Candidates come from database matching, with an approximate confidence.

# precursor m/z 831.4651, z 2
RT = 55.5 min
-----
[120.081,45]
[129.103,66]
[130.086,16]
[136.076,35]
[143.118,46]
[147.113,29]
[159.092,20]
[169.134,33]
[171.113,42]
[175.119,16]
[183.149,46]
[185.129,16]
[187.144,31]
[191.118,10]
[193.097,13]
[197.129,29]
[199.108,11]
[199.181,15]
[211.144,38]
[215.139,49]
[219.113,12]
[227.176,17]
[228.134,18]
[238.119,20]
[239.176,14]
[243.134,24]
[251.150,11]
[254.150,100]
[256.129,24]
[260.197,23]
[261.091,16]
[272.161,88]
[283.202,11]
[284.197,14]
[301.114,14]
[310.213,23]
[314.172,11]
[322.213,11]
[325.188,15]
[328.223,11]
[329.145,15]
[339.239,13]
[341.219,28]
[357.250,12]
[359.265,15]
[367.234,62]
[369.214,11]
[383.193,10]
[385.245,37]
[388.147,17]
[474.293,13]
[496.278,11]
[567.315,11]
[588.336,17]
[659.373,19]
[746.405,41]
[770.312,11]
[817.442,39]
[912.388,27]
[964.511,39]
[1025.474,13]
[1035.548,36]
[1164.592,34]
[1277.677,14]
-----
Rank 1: GITLLEAFASANDVLK (0.99)
Modified residues: none
Formula: C75H124N18O24
Theoretical neutral mass: 1660.9036 Da
Share of listed intensity explained: 68%
Bonds covered: 14 of 15
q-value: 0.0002
Measured neutral mass: 1660.916 Da
Order not shown by the fragments: G1-I2
Annotation:
| m/z | ion |
|---|---|
| 254.150 | b3-18 |
| 272.161 | b3 |
| 129.103 | y1-18 |
| 367.234 | b4-18 |
| 215.139 | internal IT |
| 143.118 | a2 |
| 120.081 | F immonium |
| 171.113 | b2 |
| 746.405 | y7 |
| 964.511 | y9 |
| 817.442 | y8 |
| 385.245 | b4 |
| 1035.548 | y10 |
| 1164.592 | y11 |
| 187.144 | internal IT-28 |
| 197.129 | internal IT-18 |
| 147.113 | y1 |
| 243.134 | internal LE |
| 260.197 | y2 |
| 310.213 | internal ITL-18 |
| 659.373 | y6 |
| 227.176 | internal LL |
| 388.147 | internal SAND |
| 588.336 | y5 |
| 130.086 | y1-17 |
| 359.265 | y3 |
| 199.181 | internal LL-28 |
| 329.145 | internal NDV |
| 1277.677 | y12 |
| 301.114 | internal AND |
| 474.293 | y4 |
| 357.250 | a4 |
| 219.113 | internal AF |
| 314.172 | internal LEA |
| 328.223 | internal ITL |
| 191.118 | internal AF-28 |

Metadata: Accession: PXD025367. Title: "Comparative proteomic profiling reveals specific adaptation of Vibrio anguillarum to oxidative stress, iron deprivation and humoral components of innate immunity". Species sampled: Vibrio anguillarum. Digestion enzyme: trypsin. The fragmentation method was HCD, and the measurements were made on Q Exactive.